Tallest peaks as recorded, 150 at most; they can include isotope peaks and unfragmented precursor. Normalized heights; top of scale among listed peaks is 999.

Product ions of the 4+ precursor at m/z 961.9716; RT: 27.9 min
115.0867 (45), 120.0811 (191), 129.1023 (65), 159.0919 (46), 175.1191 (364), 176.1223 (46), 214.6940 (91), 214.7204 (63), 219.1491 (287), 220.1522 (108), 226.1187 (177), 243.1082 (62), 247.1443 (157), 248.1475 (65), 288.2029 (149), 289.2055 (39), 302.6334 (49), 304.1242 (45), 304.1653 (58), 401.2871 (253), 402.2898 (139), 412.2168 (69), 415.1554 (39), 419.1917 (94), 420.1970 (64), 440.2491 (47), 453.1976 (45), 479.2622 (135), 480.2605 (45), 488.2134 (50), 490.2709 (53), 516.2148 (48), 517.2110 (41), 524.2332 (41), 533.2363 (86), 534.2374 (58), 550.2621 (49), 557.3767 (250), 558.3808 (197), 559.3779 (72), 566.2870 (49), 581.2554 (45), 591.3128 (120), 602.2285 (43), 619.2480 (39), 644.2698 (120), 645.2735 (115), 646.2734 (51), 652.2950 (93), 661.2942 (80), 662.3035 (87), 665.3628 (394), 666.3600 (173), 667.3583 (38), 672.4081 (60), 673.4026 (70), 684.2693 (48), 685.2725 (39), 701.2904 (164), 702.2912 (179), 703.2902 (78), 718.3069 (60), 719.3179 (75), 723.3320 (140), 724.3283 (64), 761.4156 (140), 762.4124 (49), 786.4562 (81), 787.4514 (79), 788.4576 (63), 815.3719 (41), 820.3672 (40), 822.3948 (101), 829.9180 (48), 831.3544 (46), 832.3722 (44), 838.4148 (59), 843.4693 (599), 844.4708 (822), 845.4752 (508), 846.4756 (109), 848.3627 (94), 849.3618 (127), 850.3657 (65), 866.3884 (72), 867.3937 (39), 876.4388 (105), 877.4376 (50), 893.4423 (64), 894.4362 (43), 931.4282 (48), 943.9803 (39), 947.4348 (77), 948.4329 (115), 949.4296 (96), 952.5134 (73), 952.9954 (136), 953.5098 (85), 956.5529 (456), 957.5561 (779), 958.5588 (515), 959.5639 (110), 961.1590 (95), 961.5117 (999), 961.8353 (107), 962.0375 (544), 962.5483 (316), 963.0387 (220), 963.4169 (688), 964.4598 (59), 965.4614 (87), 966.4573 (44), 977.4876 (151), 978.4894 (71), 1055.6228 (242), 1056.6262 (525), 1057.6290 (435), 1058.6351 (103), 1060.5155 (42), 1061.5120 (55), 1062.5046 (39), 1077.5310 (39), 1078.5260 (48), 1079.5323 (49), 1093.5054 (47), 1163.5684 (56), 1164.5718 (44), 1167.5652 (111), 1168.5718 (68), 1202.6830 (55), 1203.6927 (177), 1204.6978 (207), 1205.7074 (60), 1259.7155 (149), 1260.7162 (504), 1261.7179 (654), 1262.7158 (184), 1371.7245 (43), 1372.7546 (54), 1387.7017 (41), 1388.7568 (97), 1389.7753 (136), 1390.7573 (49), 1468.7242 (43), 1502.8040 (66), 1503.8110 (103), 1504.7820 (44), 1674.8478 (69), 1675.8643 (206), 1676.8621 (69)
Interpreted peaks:
159.0919	imm. W
175.1191	y1
176.1223	y1 M+1
412.2168	b4
490.2709	y4
566.2870	b6
591.3128	y5
665.3628	b7
666.3600	b7 M+1
667.3583	b7 M+2
761.4156	y7
762.4124	y7 M+1
876.4388	y8
877.4376	y8 M+1
977.4876	y9
978.4894	y9 M+1
1167.5652	y10
1168.5718	y10 M+1
1387.7017	b15
1468.7242	y13
Likeliest peptide: VSPQPGVPPEEAGAAVAAESSTGTWTTVW(+3.99)TDGLTSLDR
P(correct): 40%
Other contenders: none

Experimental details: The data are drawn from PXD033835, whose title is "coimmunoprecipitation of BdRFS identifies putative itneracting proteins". Species of origin: Brachypodium distachyon. Experimental condition: material: leaf; health: healthy; extract: co-immunoprecipitation eluate, in-gel trypsin digest. Proteins were proteolysed with trypsin. The measurements used Q Exactive HF as the mass spectrometer and HCD for fragmentation.